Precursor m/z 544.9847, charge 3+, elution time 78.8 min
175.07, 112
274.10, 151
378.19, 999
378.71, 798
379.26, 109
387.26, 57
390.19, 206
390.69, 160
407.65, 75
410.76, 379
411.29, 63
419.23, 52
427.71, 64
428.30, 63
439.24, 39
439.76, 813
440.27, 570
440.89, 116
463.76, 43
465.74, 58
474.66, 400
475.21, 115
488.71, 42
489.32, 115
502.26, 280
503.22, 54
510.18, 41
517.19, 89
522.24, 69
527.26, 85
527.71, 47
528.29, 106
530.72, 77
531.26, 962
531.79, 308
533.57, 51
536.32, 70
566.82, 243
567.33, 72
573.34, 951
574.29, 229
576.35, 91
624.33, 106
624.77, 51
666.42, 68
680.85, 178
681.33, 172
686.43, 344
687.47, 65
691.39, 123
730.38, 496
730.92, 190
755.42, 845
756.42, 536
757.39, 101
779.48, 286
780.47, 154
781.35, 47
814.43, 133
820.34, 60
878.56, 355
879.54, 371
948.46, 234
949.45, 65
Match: (tmtpro)-DVFLVPGGQQLR - highly likely, 90%
Error: +0.2 ppm
Intensity explained: 29%
Bond coverage: 5 of 11
From protein: Spore coat protein A (KY5_6301, A0A291QHW4)
Residues: 572-583
Taxon: Streptomyces formicae
Precursor neutral mass: 1631.932 Da
Annotation: y_1 175.07, y_7(2+) 378.19, y_8(2+) 427.71, b_7(2+) 517.19, y_4-17 527.26, b_8-18(2+) 536.32, b_3 666.42, b_11(2+) 730.38, y_7 755.42, y_7 M+1 756.42, b_4 779.48, b_4 M+1 780.47, b_5 878.56

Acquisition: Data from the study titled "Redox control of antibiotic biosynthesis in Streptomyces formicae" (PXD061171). Taxonomy: Streptomyces formicae. Digest: trypsin. Instrument: Orbitrap Eclipse; fragmentation: CID. The fragment scans are low resolution (about ±0.5 m/z).